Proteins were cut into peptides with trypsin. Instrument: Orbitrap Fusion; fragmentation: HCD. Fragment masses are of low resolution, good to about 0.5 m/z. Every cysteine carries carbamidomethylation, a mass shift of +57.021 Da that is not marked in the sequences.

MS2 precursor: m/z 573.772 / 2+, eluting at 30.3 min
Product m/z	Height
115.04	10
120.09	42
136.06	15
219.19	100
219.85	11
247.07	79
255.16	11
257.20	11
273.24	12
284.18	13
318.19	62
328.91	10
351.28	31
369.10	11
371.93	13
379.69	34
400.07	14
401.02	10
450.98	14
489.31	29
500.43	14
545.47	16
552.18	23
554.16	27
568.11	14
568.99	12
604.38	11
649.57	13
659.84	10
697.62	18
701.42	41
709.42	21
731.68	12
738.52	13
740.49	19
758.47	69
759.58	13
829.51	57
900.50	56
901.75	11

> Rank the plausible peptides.
FVAAGPDGCPR (prob. 99%)

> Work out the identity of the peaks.
  489.31 y(4)
  604.38 y(5)
  701.42 y(6)
  351.28 y(6)²⁺
  758.47 y(7)
  379.69 y(7)²⁺
  829.51 y(8)
  900.50 y(9)
  450.98 y(9)²⁺
  500.43 y(10)²⁺
  247.07 b(2)
  318.19 b(3)
  255.16 y(2)-NH3
  740.49 y(7)-H2O
  219.19 a(2)
  759.58 y(7) 13C

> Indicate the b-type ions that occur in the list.
b2 and b3.

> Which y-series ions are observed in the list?
y4, y5, y6, y7, y8, y9 and y10.